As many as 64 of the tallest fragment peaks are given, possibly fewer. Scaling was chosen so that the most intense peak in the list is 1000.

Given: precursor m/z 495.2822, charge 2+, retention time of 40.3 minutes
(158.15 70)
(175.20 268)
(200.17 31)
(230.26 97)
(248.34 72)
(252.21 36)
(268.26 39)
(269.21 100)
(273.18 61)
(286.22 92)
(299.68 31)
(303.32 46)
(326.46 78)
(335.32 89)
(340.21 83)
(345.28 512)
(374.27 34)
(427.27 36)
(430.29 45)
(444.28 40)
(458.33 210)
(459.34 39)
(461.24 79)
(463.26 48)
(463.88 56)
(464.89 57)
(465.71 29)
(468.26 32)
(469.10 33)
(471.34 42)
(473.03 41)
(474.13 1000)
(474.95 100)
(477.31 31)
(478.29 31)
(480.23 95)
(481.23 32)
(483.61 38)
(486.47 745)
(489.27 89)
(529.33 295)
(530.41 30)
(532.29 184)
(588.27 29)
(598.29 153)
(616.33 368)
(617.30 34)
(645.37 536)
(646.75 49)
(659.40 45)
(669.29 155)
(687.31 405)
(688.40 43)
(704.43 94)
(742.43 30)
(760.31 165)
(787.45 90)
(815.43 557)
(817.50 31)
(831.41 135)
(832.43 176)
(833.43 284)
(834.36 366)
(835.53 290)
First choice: [TMT6plex]-DIASAQR
Confidence: very likely
Alternative assignments: [TMT6plex]-DLASAQR [long shot]
Elemental formula: C38[13C]4H73N12[15N]O14 | Calculated mass: 988.5504 Da | Precursor mass error: -0.6 ppm | Intensity explained: 55% | Order not shown by the fragments: none
Fragment annotation (best match): 158.15 is y1-NH3, 175.20 is y1, 286.22 is y2-NH3, 303.32 is y2, 345.28 is b1, 374.27 is y3, 430.29 is a2, 444.28 is y4-NH3, 458.33 is b2, 459.34 is b2 M+1, 461.24 is y4, 486.47 is p-H2O^2, 529.33 is b3, 530.41 is b3 M+1, 532.29 is y5, 598.29 is b4-H2O, 616.33 is b4, 617.30 is b4 M+1, 645.37 is y6, 659.40 is a5, 669.29 is b5-H2O, 687.31 is b5, 688.40 is b5 M+1, 787.45 is a6, 815.43 is b6

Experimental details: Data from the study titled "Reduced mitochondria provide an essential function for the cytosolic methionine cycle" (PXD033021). The sample was sourced from Paratrimastix pyriformis. Conditions of this sample: material: cells; tmt channels: differential centrifugation subcellular fractions (LOPIT). Enzyme used for proteolysis: trypsin. The instrument in this experiment was Orbitrap Fusion; ions were fragmented by CID. Fragments were measured at unit resolution, so match them within 0.5 m/z.